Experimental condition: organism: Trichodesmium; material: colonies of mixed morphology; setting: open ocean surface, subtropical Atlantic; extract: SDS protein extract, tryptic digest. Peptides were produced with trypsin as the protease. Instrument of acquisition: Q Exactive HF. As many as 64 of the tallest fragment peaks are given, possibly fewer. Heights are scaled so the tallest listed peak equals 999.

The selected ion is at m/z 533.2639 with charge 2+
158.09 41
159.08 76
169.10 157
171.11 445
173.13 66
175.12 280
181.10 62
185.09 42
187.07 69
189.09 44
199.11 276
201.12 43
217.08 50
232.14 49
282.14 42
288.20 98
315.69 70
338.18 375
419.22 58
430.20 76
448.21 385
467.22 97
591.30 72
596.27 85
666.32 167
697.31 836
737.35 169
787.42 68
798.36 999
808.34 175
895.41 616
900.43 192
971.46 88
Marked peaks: 175.12 = y1+ +R, 338.18 = y2+ +Y, 467.22 = y3+ +E, 596.27 = y4+ +E, 697.31 = y5+ +T, 798.36 = y6+ +T, 895.41 = y7+ +P, 448.21 = y7++, 171.11 = b2+ +GI, 158.09 = y1-NH3+, 181.10 = internal-PT-H2O, 199.11 = internal-PT
Candidate sequences: {"GIPTTEEYR": 0.99}
Mods: none | Molecular formula: C46H72N12O17 | Monoisotopic mass: 1064.5138 Da | Error: -0.6 ppm | Cleavages seen: 7 of 8 | Order not shown by the fragments: G1-I2